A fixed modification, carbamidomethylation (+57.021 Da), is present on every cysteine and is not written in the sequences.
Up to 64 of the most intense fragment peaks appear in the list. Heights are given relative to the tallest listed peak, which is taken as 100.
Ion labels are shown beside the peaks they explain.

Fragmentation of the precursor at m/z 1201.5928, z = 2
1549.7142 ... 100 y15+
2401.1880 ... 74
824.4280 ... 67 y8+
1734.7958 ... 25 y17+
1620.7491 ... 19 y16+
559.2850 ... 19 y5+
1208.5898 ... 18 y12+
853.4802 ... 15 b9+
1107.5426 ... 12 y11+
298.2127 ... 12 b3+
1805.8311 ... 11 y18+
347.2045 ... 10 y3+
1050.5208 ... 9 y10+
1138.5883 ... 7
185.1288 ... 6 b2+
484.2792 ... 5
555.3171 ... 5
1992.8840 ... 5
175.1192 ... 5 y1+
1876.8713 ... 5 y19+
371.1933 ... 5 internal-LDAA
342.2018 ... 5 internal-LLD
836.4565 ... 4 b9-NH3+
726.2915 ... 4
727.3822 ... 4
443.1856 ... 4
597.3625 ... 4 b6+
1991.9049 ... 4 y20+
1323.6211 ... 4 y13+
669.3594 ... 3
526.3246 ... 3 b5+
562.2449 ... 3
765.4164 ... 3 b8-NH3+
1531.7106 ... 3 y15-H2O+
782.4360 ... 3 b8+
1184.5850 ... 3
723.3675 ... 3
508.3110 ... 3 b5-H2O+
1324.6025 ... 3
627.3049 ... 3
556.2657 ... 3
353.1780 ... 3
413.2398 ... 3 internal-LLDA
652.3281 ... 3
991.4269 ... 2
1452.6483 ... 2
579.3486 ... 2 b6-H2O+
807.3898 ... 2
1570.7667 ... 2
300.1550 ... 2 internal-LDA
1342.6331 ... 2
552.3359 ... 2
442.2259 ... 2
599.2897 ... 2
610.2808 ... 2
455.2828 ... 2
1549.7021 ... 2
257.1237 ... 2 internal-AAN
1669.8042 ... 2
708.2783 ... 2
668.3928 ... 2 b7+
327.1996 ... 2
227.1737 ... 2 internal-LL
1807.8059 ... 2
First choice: ALLLDAANAPEDTGPEPPAPDATR [near certain, 99%]
PTMs: none
Formula: C103H164N28O38
Calculated monoisotopic mass: 2401.1761 Da
Precursor error: -2.1 ppm
Cleavages seen: 16 of 23
Protein match: non-specific serine/threonine protein kinase (prkC3, A0ABY3Z494)
Protein positions: 271-294
Order not shown by the fragments: A1-L2, P10-E11, P15-E16, P17-A19, P20-D21, A22-T23

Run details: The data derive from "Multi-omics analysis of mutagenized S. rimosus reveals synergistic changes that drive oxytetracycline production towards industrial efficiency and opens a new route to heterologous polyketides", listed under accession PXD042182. Taxonomy: Streptomyces rimosus subsp. rimosus. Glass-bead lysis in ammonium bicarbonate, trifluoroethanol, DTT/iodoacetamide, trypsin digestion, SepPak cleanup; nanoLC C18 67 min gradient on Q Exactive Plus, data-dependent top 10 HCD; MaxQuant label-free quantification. Sample conditions: material: cells. The digesting enzyme was trypsin. Multiply charged fragments may be listed at their singly charged m/z, since the data were charge-deconvoluted.